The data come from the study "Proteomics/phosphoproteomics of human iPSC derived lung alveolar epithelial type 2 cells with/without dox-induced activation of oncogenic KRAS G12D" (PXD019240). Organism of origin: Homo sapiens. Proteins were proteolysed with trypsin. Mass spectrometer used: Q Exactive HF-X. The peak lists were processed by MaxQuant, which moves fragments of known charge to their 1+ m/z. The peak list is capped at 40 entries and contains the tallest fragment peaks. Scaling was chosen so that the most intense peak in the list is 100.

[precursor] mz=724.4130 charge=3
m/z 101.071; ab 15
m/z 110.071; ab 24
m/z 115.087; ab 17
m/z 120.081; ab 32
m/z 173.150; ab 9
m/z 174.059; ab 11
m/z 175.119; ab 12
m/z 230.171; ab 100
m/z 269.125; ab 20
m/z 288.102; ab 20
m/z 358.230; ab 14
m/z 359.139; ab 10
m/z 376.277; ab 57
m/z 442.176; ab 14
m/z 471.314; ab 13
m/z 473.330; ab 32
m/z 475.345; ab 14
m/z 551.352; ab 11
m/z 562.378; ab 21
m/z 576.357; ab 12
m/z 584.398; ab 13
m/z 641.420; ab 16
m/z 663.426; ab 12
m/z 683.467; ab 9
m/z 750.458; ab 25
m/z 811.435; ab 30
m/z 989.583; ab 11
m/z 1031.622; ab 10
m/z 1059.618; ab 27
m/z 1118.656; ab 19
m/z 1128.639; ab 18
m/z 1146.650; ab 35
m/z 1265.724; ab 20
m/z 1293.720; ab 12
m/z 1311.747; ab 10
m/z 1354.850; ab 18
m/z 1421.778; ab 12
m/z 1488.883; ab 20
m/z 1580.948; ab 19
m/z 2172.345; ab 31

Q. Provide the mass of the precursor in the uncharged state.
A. In daltons, 2170.217, from (m/z − 1.00728) × 3.

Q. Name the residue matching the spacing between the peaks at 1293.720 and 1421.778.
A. Observed difference: 128.058. Matching residue: glutamine (Q). Residue mass: 128.059.

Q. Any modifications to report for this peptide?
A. Yes. What should be reported: a TMT 6/10/11-plex tag on the N-terminus and a TMT 6/10/11-plex tag on K16.

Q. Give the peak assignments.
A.
mz,ion
376.277,y1
475.345,y2
562.378,y3
663.426,y4
750.458,y5
1059.618,b8
1146.650,b9
1293.720,b10
1421.778,b11
1128.639,b9-H2O
1031.622,a8
1118.656,a9
1265.724,a10
101.071,imm. Q
120.081,imm. F
230.171,tag ion

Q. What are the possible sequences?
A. [TMT6plex]-SRPFTVAASFQSTSVK[TMT6plex]
Reliability: 0.99

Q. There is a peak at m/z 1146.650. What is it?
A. The ion b9 accounts for m/z 1146.650: the first 9 residues (SRPFTVAAS), charge 1+.

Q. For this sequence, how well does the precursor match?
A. The deviation from the calculated m/z of 724.4123 is +0.9 ppm.